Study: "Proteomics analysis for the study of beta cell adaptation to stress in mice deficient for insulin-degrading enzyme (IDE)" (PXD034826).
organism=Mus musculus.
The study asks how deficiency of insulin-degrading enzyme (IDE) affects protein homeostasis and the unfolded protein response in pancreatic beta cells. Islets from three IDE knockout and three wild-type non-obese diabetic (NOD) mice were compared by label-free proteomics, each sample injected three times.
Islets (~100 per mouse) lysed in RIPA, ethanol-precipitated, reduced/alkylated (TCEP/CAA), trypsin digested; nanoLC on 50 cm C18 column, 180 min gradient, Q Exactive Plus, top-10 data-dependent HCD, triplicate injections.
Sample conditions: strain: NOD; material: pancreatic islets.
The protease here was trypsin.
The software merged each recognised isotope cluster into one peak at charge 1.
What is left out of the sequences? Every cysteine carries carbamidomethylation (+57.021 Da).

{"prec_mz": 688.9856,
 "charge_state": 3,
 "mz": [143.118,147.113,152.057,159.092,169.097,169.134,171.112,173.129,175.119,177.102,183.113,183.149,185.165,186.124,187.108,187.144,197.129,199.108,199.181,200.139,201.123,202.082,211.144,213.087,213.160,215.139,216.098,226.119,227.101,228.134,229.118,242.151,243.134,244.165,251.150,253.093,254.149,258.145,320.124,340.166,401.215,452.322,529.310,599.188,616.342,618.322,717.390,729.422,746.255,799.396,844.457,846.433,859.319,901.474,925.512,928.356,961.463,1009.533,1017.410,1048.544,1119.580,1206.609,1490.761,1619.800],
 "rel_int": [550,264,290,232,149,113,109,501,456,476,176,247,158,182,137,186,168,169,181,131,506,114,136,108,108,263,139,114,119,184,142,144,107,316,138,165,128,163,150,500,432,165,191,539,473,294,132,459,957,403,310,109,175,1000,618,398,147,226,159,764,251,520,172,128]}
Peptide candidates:
1. HDDCAFLSAFGDLSKPER, probability 99%
Formula: C89H133N25O30S
Precursor error: -1.0 ppm
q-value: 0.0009
Protein: Endoplasmic reticulum resident protein 44 (Erp44, Q9D1Q6)
Precursor neutral mass: 2063.935 Da
Termini: one end was not made by the enzyme
Order taken from the database: H1-D2, D3-A5, P16-E17
Identified fragments: internal LS-CO = 173.129, y1 = 175.119, internal LS-H2O = 183.113, internal PE-CO = 199.108, internal LS = 201.123, internal PE = 227.101, internal DL = 229.118, b2 = 253.093, internal FGD = 320.124, y3 = 401.215, y4 = 529.310, b5 = 599.188, y5 = 616.342, y6 = 729.422, b6 = 746.255, y7 = 844.457, y8 = 901.474, b8-H2O = 928.356, b9 = 1017.410, y9 = 1048.544, y10 = 1119.580, y11 = 1206.609